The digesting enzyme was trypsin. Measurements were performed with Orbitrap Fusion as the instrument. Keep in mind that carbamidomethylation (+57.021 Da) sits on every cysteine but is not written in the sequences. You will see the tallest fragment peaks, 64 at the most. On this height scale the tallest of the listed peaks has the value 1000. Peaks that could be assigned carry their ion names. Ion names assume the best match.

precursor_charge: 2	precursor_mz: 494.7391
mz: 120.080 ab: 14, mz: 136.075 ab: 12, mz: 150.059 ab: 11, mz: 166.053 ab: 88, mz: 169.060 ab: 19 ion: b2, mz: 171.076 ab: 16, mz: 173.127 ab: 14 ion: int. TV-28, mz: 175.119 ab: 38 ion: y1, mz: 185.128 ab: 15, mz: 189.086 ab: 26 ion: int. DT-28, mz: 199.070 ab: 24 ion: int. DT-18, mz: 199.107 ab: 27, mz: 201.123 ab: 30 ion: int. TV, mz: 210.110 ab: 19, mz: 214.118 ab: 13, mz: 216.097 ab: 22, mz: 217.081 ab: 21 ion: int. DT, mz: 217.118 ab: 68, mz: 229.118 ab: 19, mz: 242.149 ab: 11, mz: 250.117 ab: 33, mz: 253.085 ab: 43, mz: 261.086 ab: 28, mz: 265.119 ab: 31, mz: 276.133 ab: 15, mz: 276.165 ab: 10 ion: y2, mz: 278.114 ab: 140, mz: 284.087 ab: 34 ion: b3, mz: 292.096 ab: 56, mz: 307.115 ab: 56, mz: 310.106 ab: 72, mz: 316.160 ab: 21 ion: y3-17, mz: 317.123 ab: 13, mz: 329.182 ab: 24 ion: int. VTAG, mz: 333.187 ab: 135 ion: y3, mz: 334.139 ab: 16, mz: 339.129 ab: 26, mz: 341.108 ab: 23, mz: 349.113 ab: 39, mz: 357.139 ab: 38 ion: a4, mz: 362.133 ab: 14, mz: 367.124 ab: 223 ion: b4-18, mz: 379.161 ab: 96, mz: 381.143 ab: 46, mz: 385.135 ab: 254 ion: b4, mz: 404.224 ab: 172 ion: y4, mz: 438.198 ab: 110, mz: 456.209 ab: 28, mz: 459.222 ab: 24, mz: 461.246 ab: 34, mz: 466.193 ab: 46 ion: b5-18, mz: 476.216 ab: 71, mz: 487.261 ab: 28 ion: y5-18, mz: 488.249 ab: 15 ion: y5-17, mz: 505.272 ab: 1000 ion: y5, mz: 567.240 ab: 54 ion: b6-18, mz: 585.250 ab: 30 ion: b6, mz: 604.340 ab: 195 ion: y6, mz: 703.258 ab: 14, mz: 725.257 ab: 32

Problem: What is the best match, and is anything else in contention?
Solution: (pyro)-QGDTVTAGTR (very high, 99%)

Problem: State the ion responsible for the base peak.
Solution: m/z 505.272 is assigned as y5, that is, the last 5 residues (TAGTR), charge 1+.